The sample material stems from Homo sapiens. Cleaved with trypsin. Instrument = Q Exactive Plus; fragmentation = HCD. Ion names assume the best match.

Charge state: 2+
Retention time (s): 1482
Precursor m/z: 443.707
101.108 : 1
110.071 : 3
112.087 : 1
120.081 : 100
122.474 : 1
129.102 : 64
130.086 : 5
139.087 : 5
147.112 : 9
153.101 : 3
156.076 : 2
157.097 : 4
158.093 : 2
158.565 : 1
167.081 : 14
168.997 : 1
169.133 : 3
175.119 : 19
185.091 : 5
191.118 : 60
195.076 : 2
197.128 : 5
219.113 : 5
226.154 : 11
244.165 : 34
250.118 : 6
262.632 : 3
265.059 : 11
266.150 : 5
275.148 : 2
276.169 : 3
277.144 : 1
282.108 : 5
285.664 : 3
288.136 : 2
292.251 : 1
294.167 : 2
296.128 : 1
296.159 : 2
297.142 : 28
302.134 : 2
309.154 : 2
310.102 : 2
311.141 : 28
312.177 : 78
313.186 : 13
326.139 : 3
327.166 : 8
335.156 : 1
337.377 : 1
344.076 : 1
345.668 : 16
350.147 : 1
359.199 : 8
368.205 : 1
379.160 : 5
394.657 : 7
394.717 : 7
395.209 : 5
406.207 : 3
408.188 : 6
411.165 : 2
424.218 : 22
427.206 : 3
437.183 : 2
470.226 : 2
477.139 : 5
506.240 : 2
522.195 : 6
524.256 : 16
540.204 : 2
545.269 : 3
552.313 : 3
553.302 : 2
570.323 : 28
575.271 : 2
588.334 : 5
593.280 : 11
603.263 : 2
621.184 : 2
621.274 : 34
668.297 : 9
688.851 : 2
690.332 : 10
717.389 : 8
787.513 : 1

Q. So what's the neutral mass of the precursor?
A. The neutral mass is 885.399 Da, from (m/z − 1.00728) × 2.

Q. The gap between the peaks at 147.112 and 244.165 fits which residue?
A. The observed gap, 97.053, agrees with the residue mass of proline (P), 97.053.

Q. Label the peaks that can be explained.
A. y1 +K 147.11 | y2 +P 244.17 | y3 +S[Phospho] 411.17 | y4 +E 540.20 | y5 +K 668.30 | y6^2 +F 408.19 | b2 +AF 219.11 | y1-18 129.10 | y1-17 130.09 | y2-18 226.15 | y3-98 313.19 | y4-18 522.20 | y5-98 570.32 | y5-98^2 285.66 | y5-17^2 326.14 | y6-98 717.39 | y6-98^2 359.20 | b5-98 545.27 | a2 191.12 | prec-98^2 394.72 | imm K 101.11 | imm F 120.08

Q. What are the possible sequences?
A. AFKES[Phospho]PK
Match confidence: 99%

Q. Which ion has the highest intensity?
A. The identity of the m/z 120.081 peak is imm F: the immonium ion of phenylalanine.

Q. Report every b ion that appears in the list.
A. b2.